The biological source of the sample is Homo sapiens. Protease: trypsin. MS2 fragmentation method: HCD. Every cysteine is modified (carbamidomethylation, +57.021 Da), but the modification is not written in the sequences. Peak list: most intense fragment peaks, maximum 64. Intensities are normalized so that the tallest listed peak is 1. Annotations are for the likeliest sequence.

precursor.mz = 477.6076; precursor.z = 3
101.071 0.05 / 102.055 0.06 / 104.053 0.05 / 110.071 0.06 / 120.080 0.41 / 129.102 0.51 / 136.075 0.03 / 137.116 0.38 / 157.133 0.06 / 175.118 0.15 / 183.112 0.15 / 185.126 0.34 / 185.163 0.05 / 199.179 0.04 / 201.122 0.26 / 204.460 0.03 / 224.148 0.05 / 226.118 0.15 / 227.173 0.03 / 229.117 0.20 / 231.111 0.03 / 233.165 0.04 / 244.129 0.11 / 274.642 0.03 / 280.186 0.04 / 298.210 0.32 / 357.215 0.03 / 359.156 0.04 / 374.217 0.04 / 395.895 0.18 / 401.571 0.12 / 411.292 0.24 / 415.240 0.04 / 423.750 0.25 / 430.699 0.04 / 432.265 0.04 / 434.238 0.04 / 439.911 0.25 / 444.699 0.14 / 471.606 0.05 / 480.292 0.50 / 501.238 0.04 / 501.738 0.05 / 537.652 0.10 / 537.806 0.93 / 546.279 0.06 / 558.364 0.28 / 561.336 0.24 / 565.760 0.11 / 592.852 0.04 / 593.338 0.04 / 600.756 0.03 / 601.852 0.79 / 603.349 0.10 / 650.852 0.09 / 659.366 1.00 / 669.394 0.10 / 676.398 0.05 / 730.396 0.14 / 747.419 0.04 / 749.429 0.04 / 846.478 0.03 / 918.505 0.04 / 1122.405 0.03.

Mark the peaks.
  175.118 y1 +R
  432.265 y3 +TR
  747.419 y6 +ALM
  374.217 y6++
  423.750 y7++ +V
  480.292 y8++ +I
  537.806 y9++ +D
  601.852 y10++ +K
  401.571 y10+++
  659.366 y11++ +D
  439.911 y11+++
  229.117 b2 +LD
  357.215 b3 +K
  415.240 y3-NH3
  546.279 y4-NH3
  730.396 y6-NH3
  592.852 y10-H2O++
  593.338 y10-NH3++
  650.852 y11-NH3++
  201.122 a2
  471.606 precursor-H2O+++
  157.133 internal AL-CO
  185.126 internal AL
  244.129 internal DK
  359.156 internal DKD
  104.053 imm. M

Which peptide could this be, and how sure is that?
LDKDIVALMTRR
Confidence in the match: 99%